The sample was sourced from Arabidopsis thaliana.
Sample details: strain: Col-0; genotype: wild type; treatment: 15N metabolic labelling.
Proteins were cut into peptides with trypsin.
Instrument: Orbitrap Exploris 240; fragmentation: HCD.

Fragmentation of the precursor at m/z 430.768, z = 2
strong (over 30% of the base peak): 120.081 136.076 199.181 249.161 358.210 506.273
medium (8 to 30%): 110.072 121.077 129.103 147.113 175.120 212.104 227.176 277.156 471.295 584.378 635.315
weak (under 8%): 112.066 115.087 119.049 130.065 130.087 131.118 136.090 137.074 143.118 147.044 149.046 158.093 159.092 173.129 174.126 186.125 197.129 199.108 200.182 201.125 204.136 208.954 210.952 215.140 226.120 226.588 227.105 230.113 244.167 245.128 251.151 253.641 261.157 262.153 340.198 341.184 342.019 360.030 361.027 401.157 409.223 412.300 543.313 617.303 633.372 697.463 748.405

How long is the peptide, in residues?
7 residues long.

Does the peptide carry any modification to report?
No reportable modification.

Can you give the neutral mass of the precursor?
859.521 Da, where the mass equals 2 times (m/z − 1.00728).

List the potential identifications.
  YLILPNK (confident, 99%)

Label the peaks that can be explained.
y1-H2O (129.103); y1-NH3 (130.087); Y immonium (136.076); y1 (147.113); int. LI-CO (199.181); int. PN (212.104); int. LI (227.176); a2 (249.161); y2 (261.157); b2 (277.156); y3-H2O (340.198); y3-NH3 (341.184); y3 (358.210); y4 (471.295); y5 (584.378); y6 (697.463)

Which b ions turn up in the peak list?
b2.